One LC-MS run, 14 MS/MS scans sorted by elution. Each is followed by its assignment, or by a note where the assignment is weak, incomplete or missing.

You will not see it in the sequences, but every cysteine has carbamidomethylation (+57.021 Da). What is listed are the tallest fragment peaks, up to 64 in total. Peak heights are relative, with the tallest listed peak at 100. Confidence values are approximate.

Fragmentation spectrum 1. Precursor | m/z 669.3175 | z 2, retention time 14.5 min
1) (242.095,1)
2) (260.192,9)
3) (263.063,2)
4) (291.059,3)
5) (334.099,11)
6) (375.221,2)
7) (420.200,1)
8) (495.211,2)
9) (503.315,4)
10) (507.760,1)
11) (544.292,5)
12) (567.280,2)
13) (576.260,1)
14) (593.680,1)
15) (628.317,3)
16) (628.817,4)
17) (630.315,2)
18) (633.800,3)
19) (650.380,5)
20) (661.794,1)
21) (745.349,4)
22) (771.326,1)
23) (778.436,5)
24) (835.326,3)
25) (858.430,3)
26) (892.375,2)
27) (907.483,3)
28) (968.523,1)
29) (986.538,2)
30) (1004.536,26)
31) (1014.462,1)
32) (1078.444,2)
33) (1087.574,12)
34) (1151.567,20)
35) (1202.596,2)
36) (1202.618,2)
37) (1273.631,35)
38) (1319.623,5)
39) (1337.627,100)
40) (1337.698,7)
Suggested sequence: ADM(ox)PEQFKDLK (firm, 99%)
Formula: C58H92N14O20S
Theoretical neutral mass: 1336.6333 Da
Precursor error: -9.6 ppm
Backbone bonds with an ion: 9 of 10
Termini: one end was not made by the enzyme
Stretches of unproven order: L10-K11
Fragment assignments: 260.192 y2; 375.221 y3; 503.315 y4; 650.380 y5; 778.436 y6; 907.483 y7; 1004.536 y8; 1151.567 y9; 633.800 y10(2+); 334.099 b3; 835.326 b7; 1078.444 b9; 986.538 y8-H2O; 1087.574 y9-CH4SO; 567.280 y9-H2O(2+); 1202.596 y10-CH4SO; 771.326 b7-CH4SO; 1337.627 precursor; 745.349 internal PEQFKD

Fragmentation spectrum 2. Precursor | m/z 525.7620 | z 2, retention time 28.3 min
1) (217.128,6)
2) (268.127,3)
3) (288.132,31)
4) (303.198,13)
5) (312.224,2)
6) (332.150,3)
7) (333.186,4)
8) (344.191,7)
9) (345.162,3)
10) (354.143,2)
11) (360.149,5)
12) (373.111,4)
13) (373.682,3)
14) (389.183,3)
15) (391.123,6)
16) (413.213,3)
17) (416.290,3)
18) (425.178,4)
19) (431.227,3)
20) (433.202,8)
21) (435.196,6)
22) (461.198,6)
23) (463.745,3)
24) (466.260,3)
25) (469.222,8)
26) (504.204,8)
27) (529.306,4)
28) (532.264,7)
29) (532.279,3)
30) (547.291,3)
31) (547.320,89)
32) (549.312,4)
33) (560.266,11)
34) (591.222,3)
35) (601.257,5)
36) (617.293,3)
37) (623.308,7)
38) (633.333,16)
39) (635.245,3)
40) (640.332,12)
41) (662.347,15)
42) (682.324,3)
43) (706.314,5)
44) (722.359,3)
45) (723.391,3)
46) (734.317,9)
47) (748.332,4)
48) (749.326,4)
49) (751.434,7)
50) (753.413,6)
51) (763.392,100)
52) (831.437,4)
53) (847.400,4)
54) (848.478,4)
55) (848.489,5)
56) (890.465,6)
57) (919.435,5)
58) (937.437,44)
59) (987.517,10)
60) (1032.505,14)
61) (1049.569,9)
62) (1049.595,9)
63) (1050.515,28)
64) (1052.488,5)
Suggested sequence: unknown

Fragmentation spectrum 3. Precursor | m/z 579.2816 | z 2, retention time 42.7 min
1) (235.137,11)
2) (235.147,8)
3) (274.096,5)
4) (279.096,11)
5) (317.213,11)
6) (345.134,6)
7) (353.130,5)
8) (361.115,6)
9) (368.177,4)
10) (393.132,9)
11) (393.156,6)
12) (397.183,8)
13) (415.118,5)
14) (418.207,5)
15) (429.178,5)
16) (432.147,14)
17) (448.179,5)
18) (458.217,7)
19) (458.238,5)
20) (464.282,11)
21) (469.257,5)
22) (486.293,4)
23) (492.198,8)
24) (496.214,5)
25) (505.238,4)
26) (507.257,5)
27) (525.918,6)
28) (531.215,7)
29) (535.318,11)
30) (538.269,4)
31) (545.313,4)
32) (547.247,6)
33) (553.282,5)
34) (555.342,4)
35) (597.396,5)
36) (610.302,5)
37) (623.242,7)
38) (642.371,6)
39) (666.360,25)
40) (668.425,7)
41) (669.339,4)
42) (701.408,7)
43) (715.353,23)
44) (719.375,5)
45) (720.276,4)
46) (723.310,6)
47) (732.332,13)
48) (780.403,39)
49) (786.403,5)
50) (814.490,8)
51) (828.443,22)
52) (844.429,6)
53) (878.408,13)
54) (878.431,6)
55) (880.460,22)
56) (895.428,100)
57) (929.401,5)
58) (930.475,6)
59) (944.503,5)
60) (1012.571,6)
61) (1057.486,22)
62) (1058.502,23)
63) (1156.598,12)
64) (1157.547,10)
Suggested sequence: VYDNMAFGLK (firm, 99%)
Formula: C53H80N12O15S
Theoretical neutral mass: 1156.5587 Da
Precursor error: -8.7 ppm
Backbone bonds with an ion: 7 of 9
Termini: one end was not made by the enzyme
Stretches of unproven order: G8-K10
Fragment assignments: 317.213 y3; 464.282 y4; 535.318 y5; 666.360 y6; 780.403 y7; 895.428 y8; 1058.502 y9; 492.198 b4; 623.242 b5; 878.408 y8-NH3; 235.147 a2; 361.115 internal DNM

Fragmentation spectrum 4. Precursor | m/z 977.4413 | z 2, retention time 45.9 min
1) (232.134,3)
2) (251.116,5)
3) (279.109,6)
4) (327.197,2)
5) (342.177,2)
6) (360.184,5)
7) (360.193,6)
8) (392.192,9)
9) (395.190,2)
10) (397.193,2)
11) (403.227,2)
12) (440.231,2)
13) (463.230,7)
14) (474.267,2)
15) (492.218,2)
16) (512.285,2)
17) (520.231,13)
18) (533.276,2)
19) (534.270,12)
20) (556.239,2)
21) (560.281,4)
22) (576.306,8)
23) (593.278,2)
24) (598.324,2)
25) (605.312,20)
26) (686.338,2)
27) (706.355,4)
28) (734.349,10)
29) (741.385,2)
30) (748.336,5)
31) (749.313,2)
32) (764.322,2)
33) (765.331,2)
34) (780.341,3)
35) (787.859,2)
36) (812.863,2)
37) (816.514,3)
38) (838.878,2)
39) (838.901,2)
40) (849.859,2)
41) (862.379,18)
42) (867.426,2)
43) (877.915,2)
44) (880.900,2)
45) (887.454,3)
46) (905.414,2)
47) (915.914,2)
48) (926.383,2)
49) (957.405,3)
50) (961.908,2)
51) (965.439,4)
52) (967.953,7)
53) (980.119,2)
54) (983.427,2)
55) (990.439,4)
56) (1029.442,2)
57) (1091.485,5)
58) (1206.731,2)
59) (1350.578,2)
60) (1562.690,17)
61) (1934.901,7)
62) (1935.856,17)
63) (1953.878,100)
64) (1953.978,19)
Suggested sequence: MFIAAAEETQNDLCQGR (good, 85%); else none of these (speculative, 15%)
Formula: C80H128N24O29S2
Theoretical neutral mass: 1952.8720 Da
Precursor error: -2.0 ppm
Backbone bonds with an ion: 11 of 16
Stretches of unproven order: M1-I3, D12-L13, Q15-R17
Fragment assignments: 360.193 y3; 520.231 y4; 748.336 y6; 862.379 y7; 990.439 y8; 1091.485 y9; 1562.690 y14; 392.192 b3; 463.230 b4; 534.270 b5; 605.312 b6; 734.349 b7; 251.116 a2; 706.355 a7; 1953.878 precursor

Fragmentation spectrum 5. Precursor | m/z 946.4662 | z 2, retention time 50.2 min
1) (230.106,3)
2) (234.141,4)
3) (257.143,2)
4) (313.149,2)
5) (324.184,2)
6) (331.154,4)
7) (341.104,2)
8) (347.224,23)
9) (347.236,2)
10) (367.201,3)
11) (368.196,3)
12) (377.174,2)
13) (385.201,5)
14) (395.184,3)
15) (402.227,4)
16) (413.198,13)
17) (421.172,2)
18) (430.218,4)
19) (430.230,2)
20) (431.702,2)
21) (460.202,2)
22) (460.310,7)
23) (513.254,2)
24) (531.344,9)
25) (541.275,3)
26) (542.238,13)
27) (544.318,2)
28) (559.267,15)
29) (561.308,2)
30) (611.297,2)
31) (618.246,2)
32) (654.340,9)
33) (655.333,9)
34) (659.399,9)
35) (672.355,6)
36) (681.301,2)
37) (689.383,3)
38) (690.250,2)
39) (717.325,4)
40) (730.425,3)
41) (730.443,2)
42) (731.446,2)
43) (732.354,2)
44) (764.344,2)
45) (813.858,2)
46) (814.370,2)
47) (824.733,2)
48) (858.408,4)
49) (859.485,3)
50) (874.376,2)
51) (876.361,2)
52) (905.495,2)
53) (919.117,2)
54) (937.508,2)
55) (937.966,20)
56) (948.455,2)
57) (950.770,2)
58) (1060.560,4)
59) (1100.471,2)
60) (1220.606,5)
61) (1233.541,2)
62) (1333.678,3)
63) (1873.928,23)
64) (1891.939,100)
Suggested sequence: QTTVELCSNEAQAILSK (firm, 99%)
Formula: C78H134N22O30S
Theoretical neutral mass: 1890.9357 Da
Precursor error: -9.4 ppm
Backbone bonds with an ion: 11 of 16
Termini: one end was not made by the enzyme
Stretches of unproven order: Q1-V4, S8-N9, S16-K17
Fragment assignments: 234.141 y2; 347.224 y3; 460.310 y4; 531.344 y5; 659.399 y6; 730.443 y7; 859.485 y8; 1060.560 y10; 1220.606 y11; 1333.678 y12; 430.230 b4; 559.267 b5; 672.355 b6; 1233.541 b11; 313.149 b3-H2O; 413.198 b4-NH3; 542.238 b5-NH3; 654.340 b6-H2O; 655.333 b6-NH3; 814.370 b7-H2O; 937.966 precursor-NH3(2+); 1891.939 precursor

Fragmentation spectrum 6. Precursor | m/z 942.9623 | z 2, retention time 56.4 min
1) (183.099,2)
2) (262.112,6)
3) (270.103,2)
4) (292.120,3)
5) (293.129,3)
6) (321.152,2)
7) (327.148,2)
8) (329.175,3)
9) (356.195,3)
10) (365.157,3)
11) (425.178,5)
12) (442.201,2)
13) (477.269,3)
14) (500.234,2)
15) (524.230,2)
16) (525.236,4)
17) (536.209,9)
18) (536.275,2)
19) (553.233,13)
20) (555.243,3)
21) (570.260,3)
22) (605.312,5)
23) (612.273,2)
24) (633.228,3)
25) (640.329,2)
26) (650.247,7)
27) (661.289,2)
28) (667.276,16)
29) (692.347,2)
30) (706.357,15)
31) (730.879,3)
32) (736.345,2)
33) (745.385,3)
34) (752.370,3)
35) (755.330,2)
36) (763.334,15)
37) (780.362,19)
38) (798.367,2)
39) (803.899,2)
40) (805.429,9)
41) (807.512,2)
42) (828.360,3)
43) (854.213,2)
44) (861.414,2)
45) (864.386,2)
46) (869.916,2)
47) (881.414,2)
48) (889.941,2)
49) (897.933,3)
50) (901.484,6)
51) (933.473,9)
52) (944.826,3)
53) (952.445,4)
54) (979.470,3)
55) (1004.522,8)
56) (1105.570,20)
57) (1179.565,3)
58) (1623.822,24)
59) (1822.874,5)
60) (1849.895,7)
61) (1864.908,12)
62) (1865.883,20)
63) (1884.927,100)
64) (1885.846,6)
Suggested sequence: FNYQNITAEVSADSVKV (good, 90%)
Formula: C83H129N21O29
Theoretical neutral mass: 1883.9265 Da
Precursor error: -8.7 ppm
Backbone bonds with an ion: 7 of 16
Termini: one end was not made by the enzyme
Stretches of unproven order: F1-N2, E9-V17
Fragment assignments: 933.473 y9; 1004.522 y10; 1105.570 y11; 730.879 y14(2+); 1623.822 y15; 262.112 b2; 425.178 b3; 553.233 b4; 667.276 b5; 780.362 b6; 881.414 b7; 952.445 b8; 803.899 y15-NH3(2+); 536.209 b4-NH3; 650.247 b5-NH3; 763.334 b6-NH3; 864.386 b7-NH3; 752.370 a6; 1884.927 precursor

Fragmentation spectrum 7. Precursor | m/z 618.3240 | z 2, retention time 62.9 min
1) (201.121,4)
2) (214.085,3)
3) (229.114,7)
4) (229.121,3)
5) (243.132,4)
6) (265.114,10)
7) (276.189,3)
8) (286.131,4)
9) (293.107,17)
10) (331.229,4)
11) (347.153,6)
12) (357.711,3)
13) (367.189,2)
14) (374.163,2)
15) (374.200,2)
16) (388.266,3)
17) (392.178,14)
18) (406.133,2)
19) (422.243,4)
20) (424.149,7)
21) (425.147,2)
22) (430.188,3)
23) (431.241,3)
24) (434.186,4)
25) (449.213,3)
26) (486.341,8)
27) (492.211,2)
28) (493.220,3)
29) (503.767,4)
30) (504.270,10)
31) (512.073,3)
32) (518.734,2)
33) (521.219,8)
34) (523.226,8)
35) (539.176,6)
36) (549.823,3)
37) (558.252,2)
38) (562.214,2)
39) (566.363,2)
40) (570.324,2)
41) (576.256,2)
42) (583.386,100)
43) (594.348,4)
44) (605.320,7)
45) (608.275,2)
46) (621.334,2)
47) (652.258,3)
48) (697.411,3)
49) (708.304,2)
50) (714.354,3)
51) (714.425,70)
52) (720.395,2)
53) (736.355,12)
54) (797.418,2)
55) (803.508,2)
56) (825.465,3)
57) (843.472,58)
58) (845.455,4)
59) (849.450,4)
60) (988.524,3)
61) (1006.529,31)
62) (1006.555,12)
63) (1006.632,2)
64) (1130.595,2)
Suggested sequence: DIYEMPVLVR via the M+1 peak (firm, 99%)
Formula: C56H91N13O16S
Theoretical neutral mass: 1233.6427 Da
Backbone bonds with an ion: 4 of 9
Stretches of unproven order: D1-I2, P6-R10
Fragment assignments: 583.386 y5; 714.425 y6; 843.472 y7; 1006.529 y8; 503.767 y8(2+); 229.114 b2; 392.178 b3; 521.219 b4; 652.258 b5; 566.363 y5-NH3; 988.524 y8-H2O; 374.163 b3-H2O; 201.121 a2; 424.149 internal YEM; 504.270 y8(2+) 13C

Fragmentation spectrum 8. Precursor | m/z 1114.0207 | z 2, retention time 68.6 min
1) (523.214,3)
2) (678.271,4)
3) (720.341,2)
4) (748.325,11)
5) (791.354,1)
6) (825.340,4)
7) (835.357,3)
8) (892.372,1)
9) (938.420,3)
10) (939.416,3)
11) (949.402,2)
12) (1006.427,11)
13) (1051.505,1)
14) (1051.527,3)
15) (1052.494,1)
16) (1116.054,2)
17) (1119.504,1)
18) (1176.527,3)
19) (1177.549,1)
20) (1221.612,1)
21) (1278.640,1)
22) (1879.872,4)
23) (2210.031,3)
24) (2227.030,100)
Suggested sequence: not identified

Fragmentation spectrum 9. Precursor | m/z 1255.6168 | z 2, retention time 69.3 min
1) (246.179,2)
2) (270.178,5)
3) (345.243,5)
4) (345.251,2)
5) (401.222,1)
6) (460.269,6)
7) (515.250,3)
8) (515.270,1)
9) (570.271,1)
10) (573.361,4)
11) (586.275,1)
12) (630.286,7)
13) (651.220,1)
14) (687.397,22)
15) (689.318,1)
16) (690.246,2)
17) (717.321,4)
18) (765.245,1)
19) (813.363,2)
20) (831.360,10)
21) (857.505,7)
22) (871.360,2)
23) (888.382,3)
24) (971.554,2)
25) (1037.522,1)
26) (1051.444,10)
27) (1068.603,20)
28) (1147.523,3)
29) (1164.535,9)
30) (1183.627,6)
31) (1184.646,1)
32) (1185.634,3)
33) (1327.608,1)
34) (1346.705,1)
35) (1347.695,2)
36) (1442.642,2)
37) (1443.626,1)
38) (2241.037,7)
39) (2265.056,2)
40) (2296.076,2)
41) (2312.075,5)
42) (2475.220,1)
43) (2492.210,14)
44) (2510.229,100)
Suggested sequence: no peptide assigned

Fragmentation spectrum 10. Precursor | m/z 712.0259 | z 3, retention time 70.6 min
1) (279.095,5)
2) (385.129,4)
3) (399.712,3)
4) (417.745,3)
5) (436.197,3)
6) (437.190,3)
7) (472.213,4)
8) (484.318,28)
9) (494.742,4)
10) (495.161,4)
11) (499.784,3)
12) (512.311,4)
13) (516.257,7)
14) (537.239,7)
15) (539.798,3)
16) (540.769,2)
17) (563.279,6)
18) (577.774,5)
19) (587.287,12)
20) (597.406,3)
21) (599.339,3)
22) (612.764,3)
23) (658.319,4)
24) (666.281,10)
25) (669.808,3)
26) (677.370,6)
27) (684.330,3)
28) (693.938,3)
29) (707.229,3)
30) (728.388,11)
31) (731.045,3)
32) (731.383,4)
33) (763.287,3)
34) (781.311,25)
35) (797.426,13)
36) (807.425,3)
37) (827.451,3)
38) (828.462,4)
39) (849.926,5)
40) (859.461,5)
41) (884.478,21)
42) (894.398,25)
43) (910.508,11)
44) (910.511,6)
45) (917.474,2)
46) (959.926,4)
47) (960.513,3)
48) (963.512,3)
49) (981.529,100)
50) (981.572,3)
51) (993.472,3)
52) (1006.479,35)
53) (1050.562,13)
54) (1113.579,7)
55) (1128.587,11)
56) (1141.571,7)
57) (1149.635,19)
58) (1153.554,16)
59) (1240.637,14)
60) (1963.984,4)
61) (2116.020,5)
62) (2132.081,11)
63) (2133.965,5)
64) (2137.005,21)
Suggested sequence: RELLSEYDFPGDDIPVIR (good, 90%)
Formula: C96H148N24O31
Theoretical neutral mass: 2133.0742 Da
Precursor error: -8.6 ppm
Backbone bonds with an ion: 9 of 17
Termini: one end was not made by the enzyme
Stretches of unproven order: R1-L4, Y7-D8, P15-R18
Fragment assignments: 484.318 y4; 597.406 y5; 827.451 y7; 884.478 y8; 981.529 y9; 1128.587 y10; 512.311 b4; 599.339 b5; 728.388 b6; 1006.479 b8; 1153.554 b9; 963.512 y9-H2O; 494.742 b8-H2O(2+); 279.095 internal YD

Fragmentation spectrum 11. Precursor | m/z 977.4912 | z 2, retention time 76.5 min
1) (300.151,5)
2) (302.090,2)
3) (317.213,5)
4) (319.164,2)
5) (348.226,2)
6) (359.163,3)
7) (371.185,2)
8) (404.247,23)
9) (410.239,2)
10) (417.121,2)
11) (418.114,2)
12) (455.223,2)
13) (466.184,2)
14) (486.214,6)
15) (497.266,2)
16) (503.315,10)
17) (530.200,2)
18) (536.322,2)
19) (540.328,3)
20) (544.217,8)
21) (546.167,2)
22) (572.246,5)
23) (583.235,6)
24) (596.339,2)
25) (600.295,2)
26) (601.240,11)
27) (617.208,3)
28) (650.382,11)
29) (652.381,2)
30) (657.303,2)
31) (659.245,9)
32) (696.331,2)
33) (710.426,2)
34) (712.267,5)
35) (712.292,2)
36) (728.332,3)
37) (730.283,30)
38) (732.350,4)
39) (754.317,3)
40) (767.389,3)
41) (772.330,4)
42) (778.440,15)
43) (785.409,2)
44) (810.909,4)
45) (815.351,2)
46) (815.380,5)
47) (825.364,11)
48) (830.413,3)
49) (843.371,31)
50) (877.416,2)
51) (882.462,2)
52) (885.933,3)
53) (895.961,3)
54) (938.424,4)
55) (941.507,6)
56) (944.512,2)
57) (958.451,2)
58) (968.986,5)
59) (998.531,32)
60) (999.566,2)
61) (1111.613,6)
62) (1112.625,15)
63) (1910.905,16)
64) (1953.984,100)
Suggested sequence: ALDADDEIIGYQFVSLGK (firm, 99%)
Formula: C88H136N20O30
Theoretical neutral mass: 1952.9731 Da
Precursor error: -2.7 ppm
Backbone bonds with an ion: 13 of 17
Termini: one end was not made by the enzyme
Stretches of unproven order: A1-D3, L16-K18
Fragment assignments: 317.213 y3; 404.247 y4; 503.315 y5; 650.382 y6; 778.440 y7; 941.507 y8; 998.531 y9; 1111.613 y10; 300.151 b3; 371.185 b4; 486.214 b5; 601.240 b6; 730.283 b7; 843.371 b8; 583.235 b6-H2O; 712.267 b7-H2O; 825.364 b8-H2O; 938.424 b9-H2O; 968.986 precursor-NH3(2+); 417.121 internal DADD

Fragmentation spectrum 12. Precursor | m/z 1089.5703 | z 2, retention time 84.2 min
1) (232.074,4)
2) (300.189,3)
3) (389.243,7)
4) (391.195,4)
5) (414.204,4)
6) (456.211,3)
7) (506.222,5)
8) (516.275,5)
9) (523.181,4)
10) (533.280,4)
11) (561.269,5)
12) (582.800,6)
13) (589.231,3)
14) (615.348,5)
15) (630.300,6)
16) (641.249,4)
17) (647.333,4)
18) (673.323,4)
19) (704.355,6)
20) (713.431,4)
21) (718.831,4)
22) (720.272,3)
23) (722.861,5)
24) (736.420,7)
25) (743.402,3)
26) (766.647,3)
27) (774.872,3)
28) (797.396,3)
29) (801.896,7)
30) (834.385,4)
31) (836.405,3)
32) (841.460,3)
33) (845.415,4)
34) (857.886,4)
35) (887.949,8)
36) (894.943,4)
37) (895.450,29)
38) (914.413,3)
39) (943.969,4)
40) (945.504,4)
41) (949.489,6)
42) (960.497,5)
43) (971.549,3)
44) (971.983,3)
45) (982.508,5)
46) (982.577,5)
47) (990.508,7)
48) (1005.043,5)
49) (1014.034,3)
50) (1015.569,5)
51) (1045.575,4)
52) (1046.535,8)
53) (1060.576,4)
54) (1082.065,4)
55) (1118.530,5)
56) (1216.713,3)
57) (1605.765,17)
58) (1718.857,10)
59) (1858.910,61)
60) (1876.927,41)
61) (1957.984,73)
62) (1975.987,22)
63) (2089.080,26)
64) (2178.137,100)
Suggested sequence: AVWGFNGTERPGAVYLASVLA (good, 90%)
Formula: C101H152N26O28
Theoretical neutral mass: 2177.1269 Da
Precursor error: -0.4 ppm
Backbone bonds with an ion: 8 of 20
Termini: one end was not made by the enzyme
Stretches of unproven order: A1-R10, P11-V14
Fragment assignments: 736.420 y7; 1118.530 b10; 1605.765 b15; 1718.857 b16; 895.450 b17(2+); 1876.927 b18; 1975.987 b19; 2089.080 b20; 743.402 y15-H2O(2+); 1858.910 b18-H2O; 1957.984 b19-H2O; 2178.137 precursor; 300.189 internal SVL; 391.195 internal GAVY

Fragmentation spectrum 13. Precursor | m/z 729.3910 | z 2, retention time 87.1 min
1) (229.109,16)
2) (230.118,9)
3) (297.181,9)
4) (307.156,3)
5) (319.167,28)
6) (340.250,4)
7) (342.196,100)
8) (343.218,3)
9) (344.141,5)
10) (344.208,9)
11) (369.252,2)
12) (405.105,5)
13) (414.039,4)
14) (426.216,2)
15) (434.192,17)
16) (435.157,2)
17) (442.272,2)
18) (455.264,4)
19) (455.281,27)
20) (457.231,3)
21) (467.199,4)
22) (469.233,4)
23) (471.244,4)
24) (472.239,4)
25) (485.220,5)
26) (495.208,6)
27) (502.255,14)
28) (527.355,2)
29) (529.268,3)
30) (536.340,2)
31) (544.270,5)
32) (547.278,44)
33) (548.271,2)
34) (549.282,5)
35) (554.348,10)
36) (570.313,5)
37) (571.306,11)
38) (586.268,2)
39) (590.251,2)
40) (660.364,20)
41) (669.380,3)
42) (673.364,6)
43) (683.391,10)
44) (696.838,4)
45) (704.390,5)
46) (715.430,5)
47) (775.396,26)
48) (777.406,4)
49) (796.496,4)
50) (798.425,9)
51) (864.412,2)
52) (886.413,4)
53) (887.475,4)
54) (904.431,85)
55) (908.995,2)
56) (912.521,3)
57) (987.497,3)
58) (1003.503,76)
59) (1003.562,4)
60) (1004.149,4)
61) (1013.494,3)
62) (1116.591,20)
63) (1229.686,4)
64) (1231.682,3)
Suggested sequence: not identified

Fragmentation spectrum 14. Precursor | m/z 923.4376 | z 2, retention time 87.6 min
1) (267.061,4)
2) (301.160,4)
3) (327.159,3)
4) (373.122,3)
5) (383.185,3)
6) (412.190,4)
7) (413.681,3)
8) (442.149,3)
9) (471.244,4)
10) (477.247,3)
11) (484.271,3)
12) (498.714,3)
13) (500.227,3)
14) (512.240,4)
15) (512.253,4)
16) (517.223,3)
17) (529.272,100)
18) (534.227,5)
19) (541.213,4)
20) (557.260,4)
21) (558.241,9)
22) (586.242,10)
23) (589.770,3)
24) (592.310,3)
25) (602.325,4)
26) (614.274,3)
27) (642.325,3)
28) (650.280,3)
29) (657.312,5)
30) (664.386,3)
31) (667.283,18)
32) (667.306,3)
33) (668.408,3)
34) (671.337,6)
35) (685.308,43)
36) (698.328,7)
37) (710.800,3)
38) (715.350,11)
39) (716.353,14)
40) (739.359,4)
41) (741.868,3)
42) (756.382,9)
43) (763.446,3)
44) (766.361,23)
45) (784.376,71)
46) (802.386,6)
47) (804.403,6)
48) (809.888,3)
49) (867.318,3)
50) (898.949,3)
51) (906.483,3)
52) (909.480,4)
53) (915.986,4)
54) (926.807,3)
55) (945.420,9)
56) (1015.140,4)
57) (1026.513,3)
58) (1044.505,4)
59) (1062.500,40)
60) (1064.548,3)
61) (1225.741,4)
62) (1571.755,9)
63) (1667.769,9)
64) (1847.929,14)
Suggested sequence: VVNGEDAVPYSWPWQV (good, 90%)
Formula: C87H120N20O25
Theoretical neutral mass: 1844.8733 Da
Precursor error: -6.9 ppm
Backbone bonds with an ion: 6 of 15
Termini: one end was not made by the enzyme
Stretches of unproven order: V1-D6, P9-Y10, P13-V16
Fragment assignments: 529.272 y4; 715.350 y5; 802.386 y6; 1062.500 y8; 614.274 b6; 685.308 b7; 784.376 b8; 1044.505 b10; 512.253 y4-NH3; 698.328 y5-NH3; 667.306 b7-H2O; 766.361 b8-H2O; 657.312 a7; 756.382 a8; 534.227 internal PYSW

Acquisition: Protein cleavage by trypsin.